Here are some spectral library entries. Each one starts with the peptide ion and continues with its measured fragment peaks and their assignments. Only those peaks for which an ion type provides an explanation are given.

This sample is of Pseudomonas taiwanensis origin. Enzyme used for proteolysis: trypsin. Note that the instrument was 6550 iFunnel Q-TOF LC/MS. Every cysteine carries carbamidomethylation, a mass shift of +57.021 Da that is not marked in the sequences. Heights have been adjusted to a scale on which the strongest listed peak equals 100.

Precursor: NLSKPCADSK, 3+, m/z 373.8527
74.06  16 "y1^2"
84.08  41 "Imm-K-NH3"
86.10  85 "Imm-L/I"
87.06  17 "a1"
88.04  15 "Imm-D"
101.11  13 "Imm-K"
129.10  100 "y1-H2O"
147.11  34 "y1"
200.14  34 "a2"
216.14  31 "y2-H2O"
228.13  13 "b2"
234.14  65 "y2"
349.17  16 "y3"
403.20  15 "y7^2"
444.15  21 "internal PCAD"
446.71  47 "y8^2"
677.29  43 "y6"
Confidence in the match: 0.99

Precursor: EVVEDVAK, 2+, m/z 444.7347
72.08  100 "Imm-V"
147.11  28 "y1"
201.12  54 "a2"
211.11  21 "b2-H2O"
218.15  41 "y2"
229.12  14 "b2"
286.14  13 "internal DVA"
310.17  7 "b3-H2O"
321.68  15 "y6-H2O^2"
330.68  32 "y6^2"
344.15  8 "internal VED"
432.25  18 "y4"
543.27  16 "y5-H2O"
561.29  31 "y5"
660.35  36 "y6"
Confidence in the match: 0.99